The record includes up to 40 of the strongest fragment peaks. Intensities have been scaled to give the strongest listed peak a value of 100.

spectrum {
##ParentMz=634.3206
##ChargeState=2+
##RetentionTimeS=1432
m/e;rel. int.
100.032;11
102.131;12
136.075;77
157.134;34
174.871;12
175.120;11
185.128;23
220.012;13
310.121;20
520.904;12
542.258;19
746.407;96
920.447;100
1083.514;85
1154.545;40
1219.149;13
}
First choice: IAYC(+71.04)SELLER
Reliability: fairly high
Molecular formula: C55H90N14O18S; Precursor mass error: -0.9 ppm; Matched intensity: 84%; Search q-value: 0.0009; Protein's organism: Eubacterium maltosivorans; Stretches of unproven order: S5-E9
Fragment assignments:
175.120,y1
746.407,y6
920.447,y7
1083.514,y8
542.258,y8(2+)
1154.545,y9
185.128,b2
157.134,a2
136.075,imm. Y

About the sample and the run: The analysed material came from Eubacterium maltosivorans. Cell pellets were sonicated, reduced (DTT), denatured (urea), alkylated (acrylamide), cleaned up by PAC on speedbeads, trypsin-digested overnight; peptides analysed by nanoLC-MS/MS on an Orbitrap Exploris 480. Conditions of this sample: material: cells; medium: basal medium with 2.5 g/L peptone and 2.5 g/L yeast extract; treatment: betaine; dose: 20 mM; time: late exponential phase. Enzymatic digestion was performed using trypsin. Setup: Orbitrap Exploris 480, HCD.